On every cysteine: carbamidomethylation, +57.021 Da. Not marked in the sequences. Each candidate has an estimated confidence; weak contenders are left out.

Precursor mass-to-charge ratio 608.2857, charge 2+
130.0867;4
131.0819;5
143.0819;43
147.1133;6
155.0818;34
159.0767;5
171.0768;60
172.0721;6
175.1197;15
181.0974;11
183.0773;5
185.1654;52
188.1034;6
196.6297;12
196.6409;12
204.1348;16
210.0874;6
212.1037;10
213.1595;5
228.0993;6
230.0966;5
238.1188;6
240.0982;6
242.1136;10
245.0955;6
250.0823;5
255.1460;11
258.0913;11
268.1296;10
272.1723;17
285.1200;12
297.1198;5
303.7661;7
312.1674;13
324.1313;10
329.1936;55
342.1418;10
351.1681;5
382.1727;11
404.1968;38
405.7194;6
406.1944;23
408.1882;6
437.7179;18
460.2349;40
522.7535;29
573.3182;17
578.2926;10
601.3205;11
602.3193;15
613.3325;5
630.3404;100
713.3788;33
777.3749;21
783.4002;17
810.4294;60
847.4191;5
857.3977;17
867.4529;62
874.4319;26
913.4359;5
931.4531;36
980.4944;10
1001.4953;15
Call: GGGP(ox)GPM(ox)GLMGPR [high]
PTMs: oxidation on P4 and oxidation on M7; Elemental formula: C49H82N16O16S2; Cleavages seen: 10 of 12; From protein: Collagen type I alpha 2 chain (COL1A2, F6RTI8); Neutral mass: 1214.557 Da
Labelled peaks:
y6 630.34
y9-CH4SO 867.45
y8-CH4SO 810.43
y3 329.19
y4 460.23
y9 931.45
y7-CH4SO 713.38
y10^2 522.75
y8 874.43
y7 777.37
y8^2 437.72
y8-NH3 857.40
y5 573.32
y2 272.17
y1 175.12
y3-NH3 312.17
b4 285.12
y2-NH3 255.15
y10-CH4SO 980.49
internal P(ox)GP 268.13
b5 342.14
b5-H2O 324.13
b3 172.07
y8-CH4SO^2 405.72
internal GGP(ox) 228.10

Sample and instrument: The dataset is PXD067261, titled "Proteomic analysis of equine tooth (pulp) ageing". The material is from Equus caballus. Digestion enzyme: trypsin. Instrument | Q Exactive HF.